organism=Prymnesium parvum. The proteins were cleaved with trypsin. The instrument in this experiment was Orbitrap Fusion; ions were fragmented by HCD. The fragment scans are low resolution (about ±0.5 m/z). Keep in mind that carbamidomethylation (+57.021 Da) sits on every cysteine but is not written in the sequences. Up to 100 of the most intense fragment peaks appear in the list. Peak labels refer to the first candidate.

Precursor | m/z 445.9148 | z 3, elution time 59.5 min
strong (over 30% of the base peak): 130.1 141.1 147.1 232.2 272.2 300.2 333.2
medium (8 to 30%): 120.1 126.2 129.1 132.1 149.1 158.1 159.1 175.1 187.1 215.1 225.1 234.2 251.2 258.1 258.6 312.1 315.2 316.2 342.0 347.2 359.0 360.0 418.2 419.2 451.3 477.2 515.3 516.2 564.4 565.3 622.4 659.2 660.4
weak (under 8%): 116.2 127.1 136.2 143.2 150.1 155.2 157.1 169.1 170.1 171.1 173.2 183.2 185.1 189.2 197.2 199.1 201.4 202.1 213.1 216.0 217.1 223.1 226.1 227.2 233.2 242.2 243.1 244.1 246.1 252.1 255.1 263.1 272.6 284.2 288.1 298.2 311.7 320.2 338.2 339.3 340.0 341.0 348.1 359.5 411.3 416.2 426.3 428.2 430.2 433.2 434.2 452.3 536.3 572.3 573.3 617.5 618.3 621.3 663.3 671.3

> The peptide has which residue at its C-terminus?
Arginine, symbol R.

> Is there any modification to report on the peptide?
None.

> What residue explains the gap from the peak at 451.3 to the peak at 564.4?
Difference 113.1, in line with leucine or isoleucine (L/I) (residue mass 113.1).

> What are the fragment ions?
b2++ 126.2
y1-NH3 158.1
y1 175.1
y2-NH3 215.1
y2 232.2
b2 251.2
y5++ 258.1
b3 338.2
y3 347.2
y4 418.2
b4 451.3
y5 515.3
b5 564.4
y6 572.3
y7 659.2

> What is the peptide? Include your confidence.
LHSLLLSGPADGR [firm]

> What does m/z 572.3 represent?
For m/z 572.3, the assignment is y6: the last 6 residues (GPADGR), charge 1+.

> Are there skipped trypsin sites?
None.

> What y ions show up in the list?
y1, y2, y3, y4, y5, y6 and y7.

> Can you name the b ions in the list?
b2, b3, b4 and b5.